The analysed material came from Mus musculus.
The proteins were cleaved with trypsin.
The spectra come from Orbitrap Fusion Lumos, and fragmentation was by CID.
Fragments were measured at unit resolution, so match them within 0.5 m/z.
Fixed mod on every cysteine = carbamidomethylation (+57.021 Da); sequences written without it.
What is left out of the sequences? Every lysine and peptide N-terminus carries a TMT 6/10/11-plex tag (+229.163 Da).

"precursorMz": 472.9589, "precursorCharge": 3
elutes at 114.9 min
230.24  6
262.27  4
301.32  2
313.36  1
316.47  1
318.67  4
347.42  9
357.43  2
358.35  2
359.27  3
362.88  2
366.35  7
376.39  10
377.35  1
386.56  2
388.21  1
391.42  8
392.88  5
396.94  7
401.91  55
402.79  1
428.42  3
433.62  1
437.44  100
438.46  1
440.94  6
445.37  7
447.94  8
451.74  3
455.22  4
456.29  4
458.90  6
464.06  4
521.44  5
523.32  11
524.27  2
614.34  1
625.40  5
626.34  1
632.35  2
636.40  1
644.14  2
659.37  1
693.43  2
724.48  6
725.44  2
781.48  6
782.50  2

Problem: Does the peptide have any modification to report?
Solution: Yes. Mods: oxidation on M8.

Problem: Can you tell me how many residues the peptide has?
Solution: A total of 9 residues.

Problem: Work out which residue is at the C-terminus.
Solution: Lysine [K].

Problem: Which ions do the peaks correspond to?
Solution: 376.39 = y1; 523.32 = y2; 262.27 = y2^2; 318.67 = y3^2; 693.43 = y4; 347.42 = y4^2; 396.94 = y5^2; 455.22 = b2; 625.40 = b4; 724.48 = b5; 362.88 = b5^2; 781.48 = b6; 391.42 = b6^2; 447.94 = b7^2; 359.27 = y1-17; 377.35 = y1+i; 524.27 = y2+i; 626.34 = b4+i; 725.44 = b5+i; 782.50 = b6+i

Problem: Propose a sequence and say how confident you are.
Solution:
#1 QPGIVGLM(ox)K, probability 99%

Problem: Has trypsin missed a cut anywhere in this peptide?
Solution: None present.

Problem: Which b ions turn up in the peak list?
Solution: b2, b4, b5, b6 and b7.

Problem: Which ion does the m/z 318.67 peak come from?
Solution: m/z 318.67, ion y3^2, the last 3 residues (LMK), charge 2+.

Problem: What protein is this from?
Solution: Thymocyte nuclear protein 1 (Thyn1, Q91YJ3), residues 121 to 129.